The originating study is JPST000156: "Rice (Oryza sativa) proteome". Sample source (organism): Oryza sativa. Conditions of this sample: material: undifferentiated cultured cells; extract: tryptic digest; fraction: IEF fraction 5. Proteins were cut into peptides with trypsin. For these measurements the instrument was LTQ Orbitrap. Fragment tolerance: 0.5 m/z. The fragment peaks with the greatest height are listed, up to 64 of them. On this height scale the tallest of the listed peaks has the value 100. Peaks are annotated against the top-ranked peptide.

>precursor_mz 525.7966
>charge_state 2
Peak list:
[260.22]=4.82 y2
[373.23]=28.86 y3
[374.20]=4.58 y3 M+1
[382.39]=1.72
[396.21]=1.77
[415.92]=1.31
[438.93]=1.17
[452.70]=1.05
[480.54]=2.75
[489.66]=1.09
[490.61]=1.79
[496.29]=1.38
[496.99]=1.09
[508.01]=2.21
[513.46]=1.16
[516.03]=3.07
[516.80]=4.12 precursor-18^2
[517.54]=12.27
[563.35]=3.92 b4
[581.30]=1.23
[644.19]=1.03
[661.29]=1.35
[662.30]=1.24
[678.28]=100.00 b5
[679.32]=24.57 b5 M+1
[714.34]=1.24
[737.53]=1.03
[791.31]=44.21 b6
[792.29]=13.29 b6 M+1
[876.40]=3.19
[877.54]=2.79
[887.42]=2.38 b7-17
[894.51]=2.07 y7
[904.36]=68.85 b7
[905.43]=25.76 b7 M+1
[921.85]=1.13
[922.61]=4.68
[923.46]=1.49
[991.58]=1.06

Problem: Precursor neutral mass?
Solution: By the relation M = (m/z − 1.00728) × 2, M is 1049.579 Da.

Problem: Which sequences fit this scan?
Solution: RC(cam)VFDLLK (0.99)

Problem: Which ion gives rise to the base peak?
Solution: The peak at m/z 678.28 is b5: the first 5 residues (RCVFD), charge 1+.